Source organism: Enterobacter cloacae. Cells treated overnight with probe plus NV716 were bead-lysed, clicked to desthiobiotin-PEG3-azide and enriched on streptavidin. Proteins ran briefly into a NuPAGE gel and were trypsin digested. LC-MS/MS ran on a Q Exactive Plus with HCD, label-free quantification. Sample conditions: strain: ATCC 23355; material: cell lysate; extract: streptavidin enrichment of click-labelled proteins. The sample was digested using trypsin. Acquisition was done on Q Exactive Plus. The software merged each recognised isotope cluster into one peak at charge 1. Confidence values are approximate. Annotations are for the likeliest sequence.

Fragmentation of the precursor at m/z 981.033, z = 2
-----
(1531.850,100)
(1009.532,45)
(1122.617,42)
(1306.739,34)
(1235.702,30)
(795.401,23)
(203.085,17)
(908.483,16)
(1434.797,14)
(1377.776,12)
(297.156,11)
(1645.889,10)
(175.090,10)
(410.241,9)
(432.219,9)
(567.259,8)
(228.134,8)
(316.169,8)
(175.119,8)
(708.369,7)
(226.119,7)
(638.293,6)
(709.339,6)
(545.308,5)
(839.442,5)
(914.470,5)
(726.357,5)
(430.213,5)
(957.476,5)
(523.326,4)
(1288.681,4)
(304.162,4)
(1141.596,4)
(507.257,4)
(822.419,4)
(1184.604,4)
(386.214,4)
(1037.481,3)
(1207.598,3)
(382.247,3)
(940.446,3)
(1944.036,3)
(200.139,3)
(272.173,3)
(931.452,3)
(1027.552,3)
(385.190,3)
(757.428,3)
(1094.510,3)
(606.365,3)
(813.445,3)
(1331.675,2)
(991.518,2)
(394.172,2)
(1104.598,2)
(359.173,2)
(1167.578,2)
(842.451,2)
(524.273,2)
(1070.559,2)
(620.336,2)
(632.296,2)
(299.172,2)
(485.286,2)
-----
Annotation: 1531.85 y15+; 1009.53 y9+; 1122.62 y10+; 1306.74 y12+; 1235.70 y11+; 795.40 y7+; 203.09 b2+; 908.48 y8+; 1434.80 y14+; 1377.78 y13+; 297.16 int PGAA; 1645.89 y16+; 175.09 a2+; 410.24 int PGAAL; 432.22 y4+; 567.26 b6-NH3+; 228.13 int LN; 316.17 b3+; 175.12 y1+; 708.37 y6+; 226.12 int PGA; 638.29 b7-NH3+; 709.34 b8-NH3+; 545.31 y5+; 839.44 b9+; 726.36 b8+; 430.21 b4+; 523.33 int PGAALL; 304.16 y2+; 822.42 b9-NH3+; 200.14 int LN-CO; 757.43 y15-H2O++; 991.52 y9-H2O+; 1104.60 y10-H2O+; 359.17 int MLN
Matches: {"AMLNPGAALLTLSYLGAER": "very high"}
PTMs: none | Formula: C87H145N23O26S | Monoisotopic mass: 1960.0452 Da | Matched intensity: 85% | Backbone bonds with an ion: 16 of 18 | Observed mass: 1960.051 Da